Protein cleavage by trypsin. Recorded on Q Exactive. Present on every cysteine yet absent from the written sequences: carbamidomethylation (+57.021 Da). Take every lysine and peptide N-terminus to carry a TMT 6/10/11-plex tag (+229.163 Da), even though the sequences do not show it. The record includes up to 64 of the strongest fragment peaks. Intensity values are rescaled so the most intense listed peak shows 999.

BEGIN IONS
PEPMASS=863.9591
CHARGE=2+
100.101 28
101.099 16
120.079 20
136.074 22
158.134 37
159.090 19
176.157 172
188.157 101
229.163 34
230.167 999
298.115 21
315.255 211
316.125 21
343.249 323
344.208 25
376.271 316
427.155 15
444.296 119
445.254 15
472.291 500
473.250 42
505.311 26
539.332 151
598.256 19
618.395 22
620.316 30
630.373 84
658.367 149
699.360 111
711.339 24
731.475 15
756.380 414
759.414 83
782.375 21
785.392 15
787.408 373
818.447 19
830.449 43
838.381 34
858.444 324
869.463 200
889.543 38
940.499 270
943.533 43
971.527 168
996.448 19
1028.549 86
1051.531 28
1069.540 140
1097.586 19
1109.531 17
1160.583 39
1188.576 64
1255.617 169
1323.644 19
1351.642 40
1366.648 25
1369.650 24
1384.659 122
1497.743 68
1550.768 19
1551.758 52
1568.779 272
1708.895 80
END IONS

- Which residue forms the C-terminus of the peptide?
  K (lysine).

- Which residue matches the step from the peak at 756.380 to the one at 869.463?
  Delta = 113.083; match: leucine or isoleucine (L/I) (residue mass 113.084).

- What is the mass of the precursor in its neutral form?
  1725.904 Da, calculated as (m/z − 1.00728) × 2.

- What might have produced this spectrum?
  LEWEALGCYK - 99%

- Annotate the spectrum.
  y1 (376.27) | y2 (539.33) | y3 (699.36) | y4 (756.38) | y5 (869.46) | y6 (940.50) | y7 (1069.54) | y8 (1255.62) | y9 (1384.66) | b1 (343.25) | b2 (472.29) | b3 (658.37) | b4 (787.41) | b5 (858.44) | b6 (971.53) | b7 (1028.55) | b8 (1188.58) | b9 (1351.64) | y7-18 (1051.53) | y9-18 (1366.65) | a1 (315.26) | a2 (444.30) | a3 (630.37) | a4 (759.41) | a5 (830.45) | a6 (943.53) | a8 (1160.58) | a9 (1323.64) | internal EW-18 (298.12) | internal EW (316.13) | immonium Y (136.07) | immonium W (159.09) | cleaved tag (230.17)

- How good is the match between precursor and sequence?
  A theoretical m/z of 863.9656 puts the error at -7.5 ppm.

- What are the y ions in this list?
  y1, y2, y3, y4, y5, y6, y7, y8 and y9.

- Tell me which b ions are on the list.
  b1, b2, b3, b4, b5, b6, b7, b8 and b9.